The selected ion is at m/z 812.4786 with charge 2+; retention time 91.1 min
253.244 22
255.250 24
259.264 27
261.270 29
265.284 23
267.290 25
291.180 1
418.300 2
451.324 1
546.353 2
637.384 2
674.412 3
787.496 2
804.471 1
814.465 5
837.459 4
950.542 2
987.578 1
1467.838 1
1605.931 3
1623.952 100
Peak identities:
451.32 y1 +K(+304.21)
637.38 y3 +GE
837.46 y5 +AE
950.54 y6 +I
418.30 b1 +(+304.21)-I
546.35 b2 +Q
674.41 b3 +Q
787.50 b4 +I
987.58 b6 +AE
1623.95 prec
Plausible peptides:
#1 (+304.21)-IQQIAEGEK(+304.21)	good
Formula: C59[13C]14H124N14[15N]4O22 | Bonds covered: 6 of 8 | Stretches of unproven order: A5-E6, G7-E8

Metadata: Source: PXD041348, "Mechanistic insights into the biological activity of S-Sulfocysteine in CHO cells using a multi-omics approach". The sample analysed here came from Cricetulus griseus. Proteolysis: trypsin. What were the spectra measured on? timsTOF Pro.